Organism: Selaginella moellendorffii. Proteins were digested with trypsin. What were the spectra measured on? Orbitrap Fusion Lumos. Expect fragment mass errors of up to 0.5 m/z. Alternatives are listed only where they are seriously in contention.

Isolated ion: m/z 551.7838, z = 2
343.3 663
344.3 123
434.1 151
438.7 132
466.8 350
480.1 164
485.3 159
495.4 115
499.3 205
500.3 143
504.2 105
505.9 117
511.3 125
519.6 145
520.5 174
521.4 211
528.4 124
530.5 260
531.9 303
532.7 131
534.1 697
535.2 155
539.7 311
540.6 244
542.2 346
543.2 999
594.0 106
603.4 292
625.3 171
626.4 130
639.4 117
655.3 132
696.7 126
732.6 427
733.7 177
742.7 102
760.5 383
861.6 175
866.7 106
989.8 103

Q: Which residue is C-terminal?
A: R, that is, arginine.

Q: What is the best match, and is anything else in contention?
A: LGAEEM[Oxidation]IPAR
Certainty: 99%

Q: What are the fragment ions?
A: {"y3 +PAR": 343.3, "y5 +M[Oxidation]I": 603.4, "y6 +E": 732.6, "y7 +E": 861.6, "y8++ +A": 466.8, "y9++ +G": 495.4, "b7": 760.5, "parent-H2O++": 543.2, "y6 13C": 733.7}

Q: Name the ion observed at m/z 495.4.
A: For m/z 495.4, the assignment is y9++: the last 9 residues (GAEEMIPAR), charge 2+.

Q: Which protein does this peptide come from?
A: HECT-type E3 ubiquitin transferase (UPL1-1, D8T159), residues 2422 to 2431 (not unique: other genes encoding it, 1).

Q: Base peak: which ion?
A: mz=543.2; ion=parent-H2O++; description=the whole peptide after loss of water

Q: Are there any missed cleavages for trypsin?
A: Missed sites: 0.